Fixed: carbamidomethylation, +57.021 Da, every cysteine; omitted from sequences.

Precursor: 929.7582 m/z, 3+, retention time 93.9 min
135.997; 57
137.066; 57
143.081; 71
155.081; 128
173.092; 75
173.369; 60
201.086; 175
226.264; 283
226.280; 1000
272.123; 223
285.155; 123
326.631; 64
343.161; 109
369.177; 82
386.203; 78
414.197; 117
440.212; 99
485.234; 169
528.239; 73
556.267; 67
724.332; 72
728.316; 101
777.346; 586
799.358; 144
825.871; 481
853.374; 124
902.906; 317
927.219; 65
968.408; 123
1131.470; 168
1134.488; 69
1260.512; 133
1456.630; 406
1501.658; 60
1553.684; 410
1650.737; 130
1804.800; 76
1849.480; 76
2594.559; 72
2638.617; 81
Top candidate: AEAAAAAGDAPSPGPPPVEYDEFESWR
Certainty: 0.99
Mods: none
Calculated monoisotopic mass: 2786.2460 Da
Error: +2.4 ppm
Cleavages seen: 17 of 26
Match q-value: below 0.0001
From protein: Rubisco LSMT substrate-binding domain-containing protein (CHLRE_09g388500v5, A0A2K3DDP1)
Observed mass: 2786.253 Da
Explained peaks:
| m/z | ion |
|---|---|
| 143.081 | internal AA |
| 155.081 | internal PG |
| 173.092 | a2 |
| 201.086 | b2 |
| 272.123 | b3 |
| 285.155 | internal AAAA |
| 343.161 | b4 |
| 386.203 | a5 |
| 414.197 | b5 |
| 485.234 | b6 |
| 556.267 | b7 |
| 724.332 | y5 |
| 728.316 | b9 |
| 777.346 | y12++ |
| 799.358 | b10 |
| 825.871 | y13++ |
| 853.374 | y6 |
| 902.906 | y15++ |
| 968.408 | y7 |
| 1131.470 | y8 |
| 1260.512 | y9 |
| 1456.630 | y11 |
| 1553.684 | y12 |
| 1650.737 | y13 |
| 1804.800 | y15 |

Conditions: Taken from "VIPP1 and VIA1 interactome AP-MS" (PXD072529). Species listed for the study: Synechocystis sp. PCC 6803 and Chlamydomonas reinhardtii. Digest: trypsin. MS2 fragmentation method: HCD.